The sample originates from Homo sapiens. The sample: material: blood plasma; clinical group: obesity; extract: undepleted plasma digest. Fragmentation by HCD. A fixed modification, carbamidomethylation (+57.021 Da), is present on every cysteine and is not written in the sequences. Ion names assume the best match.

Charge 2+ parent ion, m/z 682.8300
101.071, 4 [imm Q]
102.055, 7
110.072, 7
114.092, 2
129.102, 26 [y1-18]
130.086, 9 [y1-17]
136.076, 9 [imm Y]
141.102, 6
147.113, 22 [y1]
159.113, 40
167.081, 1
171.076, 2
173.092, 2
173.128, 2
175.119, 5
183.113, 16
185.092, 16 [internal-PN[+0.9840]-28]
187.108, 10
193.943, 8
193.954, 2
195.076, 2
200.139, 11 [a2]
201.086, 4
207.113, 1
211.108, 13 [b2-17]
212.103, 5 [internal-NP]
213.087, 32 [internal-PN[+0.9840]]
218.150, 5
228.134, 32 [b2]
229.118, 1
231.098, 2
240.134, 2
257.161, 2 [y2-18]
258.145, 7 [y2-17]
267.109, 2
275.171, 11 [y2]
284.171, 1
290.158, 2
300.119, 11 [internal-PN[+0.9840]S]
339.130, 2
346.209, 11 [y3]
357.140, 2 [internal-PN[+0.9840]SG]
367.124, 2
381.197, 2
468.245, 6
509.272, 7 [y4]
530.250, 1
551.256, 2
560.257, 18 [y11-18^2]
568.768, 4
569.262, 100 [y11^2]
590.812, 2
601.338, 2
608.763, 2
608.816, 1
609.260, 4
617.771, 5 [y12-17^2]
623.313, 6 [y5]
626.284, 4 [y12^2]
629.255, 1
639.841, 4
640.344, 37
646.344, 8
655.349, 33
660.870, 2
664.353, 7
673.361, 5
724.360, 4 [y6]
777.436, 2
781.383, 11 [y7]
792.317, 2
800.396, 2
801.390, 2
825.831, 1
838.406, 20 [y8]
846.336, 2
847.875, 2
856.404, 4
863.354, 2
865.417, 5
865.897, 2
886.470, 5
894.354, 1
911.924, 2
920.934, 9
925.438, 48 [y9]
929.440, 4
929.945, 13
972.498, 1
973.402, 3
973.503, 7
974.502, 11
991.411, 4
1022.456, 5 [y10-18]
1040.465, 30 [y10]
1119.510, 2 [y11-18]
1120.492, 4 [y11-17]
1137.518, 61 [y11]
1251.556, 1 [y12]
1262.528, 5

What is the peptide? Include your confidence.
1. INPN[+0.9840]SGGTNYAQK [99%]

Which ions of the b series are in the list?
b2.

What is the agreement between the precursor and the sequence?
The mass error is +6.3 ppm, as the calculated m/z is 682.8257.